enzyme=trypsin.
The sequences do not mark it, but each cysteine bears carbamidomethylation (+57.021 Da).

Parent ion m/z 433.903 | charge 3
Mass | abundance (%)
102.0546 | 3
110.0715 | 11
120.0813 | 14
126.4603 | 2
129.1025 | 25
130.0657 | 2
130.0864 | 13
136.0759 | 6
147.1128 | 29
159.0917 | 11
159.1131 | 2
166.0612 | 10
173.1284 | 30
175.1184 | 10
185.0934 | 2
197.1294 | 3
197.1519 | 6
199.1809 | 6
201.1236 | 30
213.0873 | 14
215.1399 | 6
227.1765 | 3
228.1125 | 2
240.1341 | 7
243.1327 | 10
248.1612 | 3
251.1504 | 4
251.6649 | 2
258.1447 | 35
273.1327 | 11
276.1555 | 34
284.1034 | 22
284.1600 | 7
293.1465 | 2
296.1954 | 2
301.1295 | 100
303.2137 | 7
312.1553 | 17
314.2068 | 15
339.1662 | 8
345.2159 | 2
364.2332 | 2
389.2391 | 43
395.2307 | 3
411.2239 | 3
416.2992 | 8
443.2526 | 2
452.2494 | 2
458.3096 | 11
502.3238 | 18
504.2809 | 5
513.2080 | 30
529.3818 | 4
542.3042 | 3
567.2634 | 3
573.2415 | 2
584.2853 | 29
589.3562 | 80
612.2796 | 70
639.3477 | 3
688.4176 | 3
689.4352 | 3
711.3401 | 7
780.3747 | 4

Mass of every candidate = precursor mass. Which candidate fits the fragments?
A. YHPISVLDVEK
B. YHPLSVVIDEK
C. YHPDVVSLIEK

C fits best.

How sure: very high, 99%
Annotated peaks: 147.1128 y1+; 276.1555 y2+; 389.2391 y3+; 502.3238 y4+; 251.6649 y4++; 589.3562 y5+; 688.4176 y6+; 301.1295 b2+; 513.2080 b4+; 612.2796 b5+; 711.3401 b6+; 129.1025 y1-H2O+; 130.0864 y1-NH3+; 258.1447 y2-H2O+; 130.0657 y2-NH3++; 443.2526 y8-NH3++; 780.3747 b7-H2O+; 273.1327 a2+; 584.2853 a5+; 173.1284 internal SL-CO; 185.0934 internal PD-CO; 199.1809 internal LI-CO; 201.1236 internal SL; 213.0873 internal PD; 215.1399 internal IE-CO; 227.1765 internal LI; 243.1327 internal IE; 296.1954 internal SLI-H2O; 312.1553 internal PDV; 314.2068 internal SLI; 411.2239 internal PDVV; 102.0546 imm. E; 110.0715 imm. H; 136.0759 imm. Y